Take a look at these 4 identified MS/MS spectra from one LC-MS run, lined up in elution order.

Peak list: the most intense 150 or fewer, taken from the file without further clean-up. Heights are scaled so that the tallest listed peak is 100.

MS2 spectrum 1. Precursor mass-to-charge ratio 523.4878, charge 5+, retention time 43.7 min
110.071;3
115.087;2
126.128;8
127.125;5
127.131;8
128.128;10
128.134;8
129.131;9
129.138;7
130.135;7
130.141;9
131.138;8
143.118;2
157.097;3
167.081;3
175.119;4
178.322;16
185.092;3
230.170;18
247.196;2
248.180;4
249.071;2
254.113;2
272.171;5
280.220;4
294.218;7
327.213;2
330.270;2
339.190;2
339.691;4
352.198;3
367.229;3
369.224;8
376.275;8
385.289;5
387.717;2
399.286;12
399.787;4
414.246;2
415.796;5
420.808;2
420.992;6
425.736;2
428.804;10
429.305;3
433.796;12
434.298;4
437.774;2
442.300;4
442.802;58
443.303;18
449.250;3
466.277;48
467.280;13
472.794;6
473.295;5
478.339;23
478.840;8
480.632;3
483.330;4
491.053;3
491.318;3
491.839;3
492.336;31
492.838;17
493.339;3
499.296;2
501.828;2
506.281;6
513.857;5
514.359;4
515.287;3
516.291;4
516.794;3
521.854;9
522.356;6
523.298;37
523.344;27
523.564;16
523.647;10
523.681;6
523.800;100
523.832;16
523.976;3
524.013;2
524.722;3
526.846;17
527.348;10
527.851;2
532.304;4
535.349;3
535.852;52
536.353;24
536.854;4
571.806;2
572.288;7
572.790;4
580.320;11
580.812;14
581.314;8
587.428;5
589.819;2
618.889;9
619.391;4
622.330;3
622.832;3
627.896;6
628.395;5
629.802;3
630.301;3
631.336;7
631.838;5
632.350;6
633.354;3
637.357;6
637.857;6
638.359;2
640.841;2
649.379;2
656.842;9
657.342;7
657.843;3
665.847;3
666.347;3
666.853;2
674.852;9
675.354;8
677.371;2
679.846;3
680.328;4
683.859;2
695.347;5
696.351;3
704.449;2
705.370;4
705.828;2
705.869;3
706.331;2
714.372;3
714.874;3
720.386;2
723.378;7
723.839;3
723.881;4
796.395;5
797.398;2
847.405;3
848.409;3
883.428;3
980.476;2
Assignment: [TMT6plex]-K[TMT6plex]PLSVSPSTDGLRSPS[Phospho]PPPR
Conf.: 85%
Alternatives: [TMT6plex]-K[TMT6plex]PLSVSPSTDGLRS[Phospho]PSPPPR [15%]
Calculated mass: 2612.4093 Da
Error: -2.6 ppm
Peak annotations for the leading candidate: reporter ion at 126.128, reporter ion at 127.125, reporter ion at 127.131, reporter ion at 128.128, reporter ion at 128.134, reporter ion at 129.131, reporter ion at 129.138, reporter ion at 130.135, reporter ion at 130.141, reporter ion at 131.138, internal SP-CO at 157.097, internal SP-H2O at 167.081, y1 at 175.119, internal SP at 185.092, tag ion at 230.170, y2 at 272.171, b1(2+) at 294.218, internal GLR at 327.213, y3-NH3 at 352.198, y3 at 369.224, b3(2+) at 399.286, b3(2+) isotope at 399.787, internal GLRS at 414.246, b4-H2O(2+) at 433.796, b4-H2O(2+) isotope at 434.298, b4(2+) at 442.802, b4(2+) isotope at 443.303, y4-NH3 at 449.250, y4 at 466.277, y4 isotope at 467.280, b5-H2O(2+) at 483.330, b5(2+) at 492.336, b5(2+) isotope at 492.838, b5(2+) 2nd isotope at 493.339, b6-H2O(2+) at 526.846, b6-H2O(2+) isotope at 527.348, b6-H2O(2+) 2nd isotope at 527.851, b6(2+) at 535.852, b6(2+) isotope at 536.353, b6(2+) 2nd isotope at 536.854, y10(2+) at 572.288, y10(2+) isotope at 572.790, y11-H3PO4(2+) at 580.812, y11-H3PO4(2+) isotope at 581.314, b1 at 587.428, b8-H2O(2+) at 618.889, b8-H2O(2+) isotope at 619.391, b8(2+) at 627.896, b8(2+) isotope at 628.395, y11(2+) at 629.802, y11(2+) isotope at 630.301, y12-H3PO4(2+) at 631.336, y12-H3PO4(2+) isotope at 631.838, y6-H3PO4 at 632.350, y6-H3PO4 isotope at 633.354, y13-H3PO4(2+) at 674.852, y13-H3PO4(2+) isotope at 675.354, y12(2+) at 680.328, y14-H3PO4(2+) at 723.378, y13(2+) at 723.839, y14-H3PO4(2+) isotope at 723.881

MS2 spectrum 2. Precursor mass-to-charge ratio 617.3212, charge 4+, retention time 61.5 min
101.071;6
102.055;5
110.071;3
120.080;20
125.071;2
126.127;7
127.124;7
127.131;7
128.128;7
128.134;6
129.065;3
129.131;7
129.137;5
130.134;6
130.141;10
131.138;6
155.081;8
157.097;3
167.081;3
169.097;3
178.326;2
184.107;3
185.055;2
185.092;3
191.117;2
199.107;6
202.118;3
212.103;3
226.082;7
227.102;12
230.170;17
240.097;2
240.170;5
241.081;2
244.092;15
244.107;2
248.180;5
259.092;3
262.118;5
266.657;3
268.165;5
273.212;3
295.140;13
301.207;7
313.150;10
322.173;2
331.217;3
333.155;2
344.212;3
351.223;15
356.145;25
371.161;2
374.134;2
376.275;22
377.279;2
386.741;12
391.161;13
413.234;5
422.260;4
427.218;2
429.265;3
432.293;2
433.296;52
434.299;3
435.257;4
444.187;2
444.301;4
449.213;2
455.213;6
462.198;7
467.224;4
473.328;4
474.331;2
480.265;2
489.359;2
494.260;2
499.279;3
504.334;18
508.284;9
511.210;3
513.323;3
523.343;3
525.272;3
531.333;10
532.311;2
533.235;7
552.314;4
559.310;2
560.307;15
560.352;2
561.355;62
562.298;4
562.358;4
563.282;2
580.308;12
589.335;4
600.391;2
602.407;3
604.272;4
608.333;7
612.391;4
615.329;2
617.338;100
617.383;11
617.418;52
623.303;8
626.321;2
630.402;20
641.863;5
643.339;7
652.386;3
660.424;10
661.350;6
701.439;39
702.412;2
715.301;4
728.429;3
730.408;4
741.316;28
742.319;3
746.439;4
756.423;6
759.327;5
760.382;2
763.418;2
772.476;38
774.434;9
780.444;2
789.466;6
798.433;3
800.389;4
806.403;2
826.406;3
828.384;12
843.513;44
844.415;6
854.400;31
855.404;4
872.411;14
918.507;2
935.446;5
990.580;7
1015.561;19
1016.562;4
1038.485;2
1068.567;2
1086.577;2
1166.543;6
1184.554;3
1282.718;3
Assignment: [TMT6plex]-NS[Phospho]FTIPSQPGIPEEVGAGK[TMT6plex]
Conf.: 99%
Calculated mass: 2465.2609 Da
Error: -2.1 ppm
Source protein: Titin (Ttn, A2ASS6)
Position in protein: 31024-31042
Peak annotations: imm Q at 101.071, imm E at 102.055, imm F at 120.080, reporter ion at 126.127, reporter ion at 127.124, reporter ion at 127.131, reporter ion at 128.128, reporter ion at 128.134, reporter ion at 129.131, reporter ion at 129.137, reporter ion at 130.134, reporter ion at 130.141, reporter ion at 131.138, tag ion at 230.170, internal PGI at 268.165, internal PSQ-H2O at 295.140, internal PSQ at 313.150, b1 at 344.212, internal PEE at 356.145, y1 at 376.275, y1 isotope at 377.279, b2-H3PO4 at 413.234, y2 at 433.296, y2 isotope at 434.299, internal PEEV at 455.213, internal PSQPG at 467.224, internal PGIPE at 494.260, y8-H2O(2+) at 499.279, y3 at 504.334, y8(2+) at 508.284, b2 at 511.210, b3-H3PO4 at 560.307, y4 at 561.355, y4 isotope at 562.358, internal PSQPGI at 580.308, internal PGIPEE at 623.303, y11(2+) at 641.863, y5 at 660.424, b4-H3PO4 at 661.350, b4-H2O at 741.316, b4-H2O isotope at 742.319, b4 at 759.327, b5-H3PO4 at 774.434, y6 at 789.466, a5 at 844.415, b5-H2O at 854.400, b5-H2O isotope at 855.404, b5 at 872.411, y7 at 918.507, y8 at 1015.561, y8 isotope at 1016.562, b7-H2O at 1038.485, b8-H3PO4 at 1086.577, b8-H2O at 1166.543, b8 at 1184.554, y11 at 1282.718

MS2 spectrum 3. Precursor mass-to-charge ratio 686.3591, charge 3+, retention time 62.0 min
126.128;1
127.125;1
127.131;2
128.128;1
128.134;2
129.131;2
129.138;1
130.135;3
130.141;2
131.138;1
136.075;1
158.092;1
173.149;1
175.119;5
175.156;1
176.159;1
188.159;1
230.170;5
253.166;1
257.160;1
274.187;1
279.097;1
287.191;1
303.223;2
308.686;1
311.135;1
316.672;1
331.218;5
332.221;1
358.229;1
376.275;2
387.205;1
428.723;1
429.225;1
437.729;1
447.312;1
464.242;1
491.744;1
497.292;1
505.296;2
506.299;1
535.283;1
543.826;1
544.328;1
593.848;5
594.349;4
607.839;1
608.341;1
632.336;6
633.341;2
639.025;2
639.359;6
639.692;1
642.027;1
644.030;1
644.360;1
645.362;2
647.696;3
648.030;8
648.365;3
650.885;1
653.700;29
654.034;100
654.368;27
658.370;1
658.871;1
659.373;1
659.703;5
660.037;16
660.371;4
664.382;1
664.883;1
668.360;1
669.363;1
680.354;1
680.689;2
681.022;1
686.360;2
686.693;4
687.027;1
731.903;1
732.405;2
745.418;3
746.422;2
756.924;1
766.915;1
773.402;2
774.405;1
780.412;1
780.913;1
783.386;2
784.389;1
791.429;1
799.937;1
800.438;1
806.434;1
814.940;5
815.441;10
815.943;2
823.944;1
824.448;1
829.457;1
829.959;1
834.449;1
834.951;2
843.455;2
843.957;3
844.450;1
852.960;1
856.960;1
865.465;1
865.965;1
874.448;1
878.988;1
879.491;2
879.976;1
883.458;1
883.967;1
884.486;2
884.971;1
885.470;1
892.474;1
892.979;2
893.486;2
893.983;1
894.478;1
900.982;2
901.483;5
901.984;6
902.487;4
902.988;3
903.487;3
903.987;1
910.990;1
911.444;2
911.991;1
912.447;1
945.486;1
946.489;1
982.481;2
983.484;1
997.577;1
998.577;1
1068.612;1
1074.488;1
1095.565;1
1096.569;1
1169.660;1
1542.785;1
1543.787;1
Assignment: [TMT6plex]-TPS[Phospho]FETALRLPSSSVR
Conf.: 98%
Calculated mass: 2056.0557 Da
Error: -0.1 ppm
Source protein: Obscurin (Obscn, A2AAJ9)
Position in protein: 7887-7902
Peak annotations: reporter ion at 126.128, reporter ion at 127.125, reporter ion at 127.131, reporter ion at 128.128, reporter ion at 128.134, reporter ion at 129.131, reporter ion at 129.138, reporter ion at 130.135, reporter ion at 130.141, reporter ion at 131.138, y1-NH3 at 158.092, y1 at 175.119, tag ion at 230.170, y2-NH3 at 257.160, y2 at 274.187, a1 at 303.223, y6(2+) at 316.672, b1 at 331.218, b1 isotope at 332.221, b3-H3PO4 at 497.292, y5 at 535.283, y11(2+) at 593.848, y11(2+) isotope at 594.349, b9-H3PO4(2+) at 607.839, b9-H3PO4(2+) isotope at 608.341, y6 at 632.336, y6 isotope at 633.341, precursor-H3PO4(3+) at 653.700, y12(2+) at 658.370, y12(2+) isotope at 658.871, y12(2+) 2nd isotope at 659.373, b10-H3PO4(2+) at 664.382, b10-H3PO4(2+) isotope at 664.883, precursor-H2O(3+) at 680.354, precursor-NH3(3+) at 680.689, precursor-NH3(3+) isotope at 681.022, precursor(3+) at 686.360, precursor(3+) isotope at 686.693, precursor(3+) 2nd isotope at 687.027, y13(2+) at 731.903, y7 at 745.418, y7 isotope at 746.422, b5-H3PO4 at 773.402, b5-H3PO4 isotope at 774.405, b13-H3PO4(2+) at 799.937, b13-H3PO4(2+) isotope at 800.438, y15-H3PO4(2+) at 814.940, b14-H3PO4(2+) at 843.455, b14-H3PO4(2+) isotope at 843.957, b6-H3PO4 at 874.448, y8-NH3 at 884.486, b7-H3PO4 at 945.486, b7-H3PO4 isotope at 946.489, y9-NH3 at 997.577, y9-NH3 isotope at 998.577, y10-NH3 at 1068.612, y11-NH3 at 1169.660

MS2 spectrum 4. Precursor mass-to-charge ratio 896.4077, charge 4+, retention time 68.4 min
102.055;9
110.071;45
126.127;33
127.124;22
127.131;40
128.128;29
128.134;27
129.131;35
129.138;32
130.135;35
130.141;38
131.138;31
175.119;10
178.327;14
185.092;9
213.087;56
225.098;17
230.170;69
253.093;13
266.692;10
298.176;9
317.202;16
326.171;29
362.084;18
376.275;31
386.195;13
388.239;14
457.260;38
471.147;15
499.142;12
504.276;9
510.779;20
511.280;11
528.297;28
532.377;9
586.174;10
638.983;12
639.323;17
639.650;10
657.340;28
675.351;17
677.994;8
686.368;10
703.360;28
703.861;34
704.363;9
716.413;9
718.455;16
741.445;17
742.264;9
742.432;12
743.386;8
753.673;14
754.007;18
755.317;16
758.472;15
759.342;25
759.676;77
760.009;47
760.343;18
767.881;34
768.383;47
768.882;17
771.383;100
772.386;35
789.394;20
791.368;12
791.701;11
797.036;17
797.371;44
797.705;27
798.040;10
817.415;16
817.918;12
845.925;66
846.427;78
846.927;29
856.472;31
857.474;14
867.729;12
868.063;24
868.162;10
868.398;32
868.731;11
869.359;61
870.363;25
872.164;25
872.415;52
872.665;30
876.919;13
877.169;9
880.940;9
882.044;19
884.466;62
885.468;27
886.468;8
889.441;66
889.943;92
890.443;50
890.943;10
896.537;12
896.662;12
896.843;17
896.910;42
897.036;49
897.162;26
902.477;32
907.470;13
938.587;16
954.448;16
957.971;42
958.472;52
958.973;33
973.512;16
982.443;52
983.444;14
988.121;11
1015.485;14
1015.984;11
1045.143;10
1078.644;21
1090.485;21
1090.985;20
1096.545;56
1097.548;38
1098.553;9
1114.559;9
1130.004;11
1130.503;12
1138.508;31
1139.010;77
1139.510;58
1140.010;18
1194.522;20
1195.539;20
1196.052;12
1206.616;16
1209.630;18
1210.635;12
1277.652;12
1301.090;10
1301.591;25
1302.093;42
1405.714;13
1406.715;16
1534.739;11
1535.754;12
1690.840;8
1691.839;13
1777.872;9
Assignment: [TMT6plex]-SAS[Phospho]AENIPDLPC[Methylthio]DHSGVEGAAGELC[Methylthio]PERK[TMT6plex]
Conf.: 99%
Calculated mass: 3581.6066 Da
Error: -1.4 ppm
Source protein: Biotin--protein ligase (Hlcs, Q920N2)
Position in protein: 122-150
Peak annotations: imm E at 102.055, imm H at 110.071, reporter ion at 126.127, reporter ion at 127.124, reporter ion at 127.131, reporter ion at 128.128, reporter ion at 128.134, reporter ion at 129.131, reporter ion at 129.138, reporter ion at 130.135, reporter ion at 130.141, reporter ion at 131.138, internal PD-CO at 185.092, internal PD at 213.087, internal HS at 225.098, tag ion at 230.170, internal DH at 253.093, y2(2+) at 266.692, b1 at 317.202, internal IPD at 326.171, internal PC[Methylthio]D at 362.084, y1 at 376.275, b2 at 388.239, b3-H3PO4 at 457.260, internal PC[Methylthio]DH at 499.142, y6(2+) at 510.779, y6(2+) isotope at 511.280, b4-H3PO4 at 528.297, y2 at 532.377, internal PC[Methylthio]DHS at 586.174, y16(3+) at 638.983, y16(3+) isotope at 639.323, b5-H3PO4 at 657.340, y11(2+) at 703.360, y11(2+) isotope at 703.861, y11(2+) 2nd isotope at 704.363, y4-NH3 at 741.445, b5 at 755.317, y4 at 758.472, y19(3+) at 759.342, y12(2+) at 767.881, y12(2+) isotope at 768.383, y12(2+) 2nd isotope at 768.882, b6-H3PO4 at 771.383, b6-H3PO4 isotope at 772.386, y20(3+) at 797.036, y20(3+) isotope at 797.371, y20(3+) 2nd isotope at 797.705, y20(3+) 3rd isotope at 798.040, y13(2+) at 817.415, y13(2+) isotope at 817.918, y14(2+) at 845.925, y14(2+) isotope at 846.427, y14(2+) 2nd isotope at 846.927, y22(3+) at 867.729, y22(3+) isotope at 868.063, y22(3+) 2nd isotope at 868.398, y22(3+) 3rd isotope at 868.731, b6 at 869.359, b6 isotope at 870.363, b7-H3PO4 at 884.466, b7-H3PO4 isotope at 885.468, b7-H3PO4 2nd isotope at 886.468, y15(2+) at 889.441, y15(2+) isotope at 889.943, y15(2+) 2nd isotope at 890.443, y15(2+) 3rd isotope at 890.943, y5 at 907.470, a7 at 954.448, y16(2+) at 957.971, y16(2+) isotope at 958.472, y16(2+) 2nd isotope at 958.973, b7 at 982.443, b7 isotope at 983.444, y17(2+) at 1015.485, y17(2+) isotope at 1015.984, b9-H3PO4 at 1096.545, b9-H3PO4 isotope at 1097.548, b9-H3PO4 2nd isotope at 1098.553, y19-NH3(2+) at 1130.004, y19-NH3(2+) isotope at 1130.503, y19(2+) at 1138.508, y19(2+) isotope at 1139.010, y19(2+) 2nd isotope at 1139.510, y19(2+) 3rd isotope at 1140.010, b9 at 1194.522, y8 at 1206.616, b10-H3PO4 at 1209.630, b10-H3PO4 isotope at 1210.635, y9 at 1277.652, y22(2+) at 1301.090, y22(2+) isotope at 1301.591, y22(2+) 2nd isotope at 1302.093, y11 at 1405.714, y11 isotope at 1406.715, y14 at 1690.840, y14 isotope at 1691.839, y15 at 1777.872

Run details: The sample is from Mus musculus. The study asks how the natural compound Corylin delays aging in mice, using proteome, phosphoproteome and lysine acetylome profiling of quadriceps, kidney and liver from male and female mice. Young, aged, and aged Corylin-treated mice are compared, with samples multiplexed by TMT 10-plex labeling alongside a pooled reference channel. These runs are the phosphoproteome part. Recorded for this sample: strain: C57BL/6J; material: quadriceps muscle; extract: TiO2 phosphopeptide enrichment (acetyl-lysine flow-through); sex: female; mixed groups: young, aged, aged + Corylin, pooled reference. Peptides were produced with trypsin as the protease. Instrument used: Orbitrap Fusion Lumos.